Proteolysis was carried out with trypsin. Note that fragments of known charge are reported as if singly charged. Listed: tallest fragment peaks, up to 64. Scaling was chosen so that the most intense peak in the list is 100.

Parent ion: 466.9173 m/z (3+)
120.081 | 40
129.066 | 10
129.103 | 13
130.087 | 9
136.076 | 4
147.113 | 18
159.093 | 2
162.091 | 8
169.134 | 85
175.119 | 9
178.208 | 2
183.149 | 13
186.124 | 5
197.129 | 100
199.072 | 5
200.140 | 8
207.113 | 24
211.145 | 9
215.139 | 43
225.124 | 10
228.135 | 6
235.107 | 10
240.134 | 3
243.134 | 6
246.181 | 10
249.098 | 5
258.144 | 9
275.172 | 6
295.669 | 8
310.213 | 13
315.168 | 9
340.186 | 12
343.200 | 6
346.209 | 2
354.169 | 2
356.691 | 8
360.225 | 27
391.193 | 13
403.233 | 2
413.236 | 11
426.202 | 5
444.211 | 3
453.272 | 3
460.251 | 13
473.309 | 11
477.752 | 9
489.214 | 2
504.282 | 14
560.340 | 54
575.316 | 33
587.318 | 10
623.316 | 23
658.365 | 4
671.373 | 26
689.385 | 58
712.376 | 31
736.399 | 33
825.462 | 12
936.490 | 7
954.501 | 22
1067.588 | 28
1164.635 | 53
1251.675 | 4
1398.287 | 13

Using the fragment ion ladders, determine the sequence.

Precursor m/z 466.9173, charge 3+, neutral mass 1397.730 Da.

y ions in order from the C-terminus, measured from water plus a proton (19.018):
y1 175.119: +156.101 = R
y3 391.193: +216.074 = a gap that could be D + T, or E + S
y4 504.282: +113.089 = L/I
y5 575.316: +71.034 = A
y6 712.376: +137.060 = H
y7 825.462: +113.086 = L/I
y8 954.501: +129.039 = E
y9 1067.588: +113.087 = L/I
y10 1164.635: +97.047 = P
y11 1251.675: +87.040 = S
From the last y ion up to MH+: 147.06 = F

Sequence with mass gaps: FSPLELHAL<216.074>R. Read L as L or I.

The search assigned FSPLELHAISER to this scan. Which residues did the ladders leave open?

SE weighs 216.075, for the gap of 216.074.
Whole peptide: calculated 1397.730 Da, measured 1397.730.

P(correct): 0.99
Peak identities: y1 = 175.119, y3 = 391.193, y4 = 504.282, y5 = 575.316, y6 = 712.376, y6²⁺ = 356.691, y7 = 825.462, y7²⁺ = 413.236, y8 = 954.501, y8²⁺ = 477.752, y9 = 1067.588, y10 = 1164.635, y11 = 1251.675, b2 = 235.107, y8-H2O = 936.490, a2 = 207.113, internal PLE = 340.186, internal PLEL = 453.272, immonium F = 120.081